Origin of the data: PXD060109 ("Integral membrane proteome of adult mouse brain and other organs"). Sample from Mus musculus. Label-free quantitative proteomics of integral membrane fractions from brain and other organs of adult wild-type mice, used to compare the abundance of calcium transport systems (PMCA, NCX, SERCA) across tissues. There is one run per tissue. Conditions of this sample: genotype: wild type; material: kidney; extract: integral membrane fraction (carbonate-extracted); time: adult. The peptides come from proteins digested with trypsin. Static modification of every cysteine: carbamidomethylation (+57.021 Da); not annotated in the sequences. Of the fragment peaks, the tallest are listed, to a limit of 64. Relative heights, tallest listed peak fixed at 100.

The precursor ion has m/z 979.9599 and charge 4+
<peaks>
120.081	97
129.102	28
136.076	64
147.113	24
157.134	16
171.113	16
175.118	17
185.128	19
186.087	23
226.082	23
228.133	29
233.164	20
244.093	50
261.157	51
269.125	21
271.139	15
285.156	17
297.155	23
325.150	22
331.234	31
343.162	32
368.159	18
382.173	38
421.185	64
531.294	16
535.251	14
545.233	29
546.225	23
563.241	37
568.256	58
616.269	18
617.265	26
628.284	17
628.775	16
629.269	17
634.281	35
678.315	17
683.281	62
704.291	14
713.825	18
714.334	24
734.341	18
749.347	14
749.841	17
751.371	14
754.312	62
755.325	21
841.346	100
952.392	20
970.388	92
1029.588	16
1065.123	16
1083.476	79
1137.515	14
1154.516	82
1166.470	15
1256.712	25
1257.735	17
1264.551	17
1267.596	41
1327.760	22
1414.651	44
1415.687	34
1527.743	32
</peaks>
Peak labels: y1 (147.113), y2 (261.157), y3 (421.185), y4 (568.256), y5 (683.281), y6 (754.312), y7 (841.346), y8 (970.388), y9 (1083.476), y10 (1154.516), y11 (1267.596), y12 (1414.651), y13 (1527.743), b2 (244.093), b3 (343.162), b5 (563.241), b6 (634.281), y1-H2O (129.102), y8-H2O (952.392), b2-H2O (226.082), b3-H2O (325.150), b4-H2O (382.173), b5-H2O (545.233), b5-NH3 (546.225), b6-H2O (616.269), b6-NH3 (617.265), b7-NH3 (704.291), a5 (535.251), int LA-CO (157.134), int LG (171.113), int LA (185.128), int GQ (186.087), int NVG (271.139), int VGQ (285.156), int GYF (368.159), immonium F (120.081), immonium Y (136.076)
ID: ENVGYASTCNSVGQTAGYFLGNVLFLALESADFCNK
How sure: probable, 90%
Bond coverage: 17 of 35
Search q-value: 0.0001
Protein match: Acetyl-coenzyme A transporter 1 (Slc33a1, Q99J27)
Residues: 208-243
Species: Mus musculus
Precursor neutral mass: 3915.810 Da
Residues whose order the peaks leave open: E1-N2, G4-Y5, S7-V23